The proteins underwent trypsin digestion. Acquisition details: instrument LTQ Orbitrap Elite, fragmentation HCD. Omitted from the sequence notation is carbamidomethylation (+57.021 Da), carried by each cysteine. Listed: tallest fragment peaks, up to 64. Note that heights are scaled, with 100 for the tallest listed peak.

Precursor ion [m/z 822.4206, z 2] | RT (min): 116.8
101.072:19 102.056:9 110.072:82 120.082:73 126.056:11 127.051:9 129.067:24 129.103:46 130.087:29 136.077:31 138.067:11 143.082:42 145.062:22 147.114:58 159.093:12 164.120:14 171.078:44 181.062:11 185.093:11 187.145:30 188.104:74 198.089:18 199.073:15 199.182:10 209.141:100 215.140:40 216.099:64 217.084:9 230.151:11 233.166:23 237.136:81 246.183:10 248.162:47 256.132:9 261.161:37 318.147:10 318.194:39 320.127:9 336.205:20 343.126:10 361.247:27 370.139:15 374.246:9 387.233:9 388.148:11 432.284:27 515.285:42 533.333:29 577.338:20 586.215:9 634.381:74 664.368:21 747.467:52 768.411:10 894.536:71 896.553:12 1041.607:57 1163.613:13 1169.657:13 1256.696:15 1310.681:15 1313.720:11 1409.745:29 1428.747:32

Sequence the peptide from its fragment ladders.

The uncharged mass of the precursor at m/z 822.4206 (2+) is 1642.827 Da.

The y-ion series, read from the C-terminus, with a start of 19.018 (water plus a proton):
y1 147.114: +128.096 = K
y2 248.162: +101.048 = T
y3 361.247: +113.085 = L/I
y4 432.284: +71.037 = A
y5 533.333: +101.049 = T
y6 634.381: +101.048 = T
y7 747.467: +113.086 = L/I
y8 894.536: +147.069 = F
y9 1041.607: +147.071 = F
y10 1169.657: +128.050 = Q
y11 1256.696: +87.039 = S
y12 1313.720: +57.024 = G
y13 1428.747: +115.027 = maybe D
Spacing between the final y ion and MH+: 215.09 = perhaps N + T, or Q + S (order unknown)

b ladder from the N-terminus, baseline proton = 1.007:
b2 216.099: +215.092 = perhaps N + T, or Q + S (order unknown)
b4 388.148: +172.049 = perhaps D + G (order unknown)

From these steps alone: <215.092><115.027>GSQFFLTTALTK. Leu and Ile weigh the same, so both are written L.

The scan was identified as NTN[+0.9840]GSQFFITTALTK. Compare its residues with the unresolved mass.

The gap of 215.092 is NT, calculated 215.091.
The gap of 115.027 is N[+0.9840], calculated 115.027.
The whole peptide comes to 1642.820 Da, against 1642.827 measured.

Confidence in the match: near certain
Fragment ions:
101.072 → immonium Q
120.082 → immonium F
127.051 → internal GS-H2O
129.103 → y1-H2O+
130.087 → y1-NH3+
145.062 → internal GS
147.114 → y1+
187.145 → internal IT-CO
188.104 → a2+
198.089 → b2-H2O+
199.073 → b2-NH3+
215.140 → internal IT
216.099 → b2+
217.084 → internal TN[+0.9840]
230.151 → y2-H2O+
233.166 → internal FI-CO
248.162 → y2+
261.161 → internal FI
361.247 → y3+
370.139 → b4-H2O+
388.148 → b4+
432.284 → y4+
533.333 → y5+
586.215 → b6-NH3+
634.381 → y6+
747.467 → y7+
894.536 → y8+
1041.607 → y9+
1169.657 → y10+
1256.696 → y11+
1313.720 → y12+
1428.747 → y13+